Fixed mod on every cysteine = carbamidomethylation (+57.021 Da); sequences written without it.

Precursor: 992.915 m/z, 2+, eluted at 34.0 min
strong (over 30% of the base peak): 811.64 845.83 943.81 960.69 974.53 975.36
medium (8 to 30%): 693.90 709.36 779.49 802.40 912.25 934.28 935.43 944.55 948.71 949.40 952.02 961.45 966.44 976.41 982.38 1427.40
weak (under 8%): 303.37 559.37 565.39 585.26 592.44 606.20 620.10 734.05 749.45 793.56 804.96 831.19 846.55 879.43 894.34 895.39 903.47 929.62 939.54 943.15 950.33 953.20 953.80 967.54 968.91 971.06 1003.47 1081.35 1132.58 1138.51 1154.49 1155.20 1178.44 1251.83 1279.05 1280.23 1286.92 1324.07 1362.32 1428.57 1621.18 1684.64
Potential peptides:
#1 VPS(ph)PPM(ox)AAGDSGESTMAQR | more likely than not, 75%
#2 VPS(ph)PPMAAGDSGESTM(ox)AQR | less likely, 25%
Protein match: EF-hand calcium-binding domain-containing protein 6 (Efcab6, Q6P1E8)
Protein positions: 1263-1281
Protein's organism: Mus musculus
Precursor neutral mass: 1983.815 Da
Interpreted peaks, assuming the first:
- 303.37: y2
- 606.20: y5
- 879.43: y8
- 966.44: y9
- 1081.35: y10
- 1138.51: y11
- 1427.40: y14
- 811.64: y16++
- 949.40: y9-NH3
- 802.40: y16-H2O++
- 845.83: y17-H3PO4++
- 894.34: y18-H3PO4++
- 934.28: y18-H2O++
- 749.45: b8-H3PO4
- 943.81: precursor-H3PO4++
- 950.33: y9-NH3 isotope
- 967.54: y9 isotope
- 1428.57: y14 isotope

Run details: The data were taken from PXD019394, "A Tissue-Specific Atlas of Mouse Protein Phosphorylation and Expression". The sample was sourced from Mus musculus. Conditions of this sample: run type: fraction series; material: testis; extract: phosphopeptides, SCX-IMAC enrichment; fraction: 3. Peptides were generated by digestion with trypsin. Instrument: LTQ Orbitrap, CID. Fragments were measured at unit resolution, so match them within 0.5 m/z.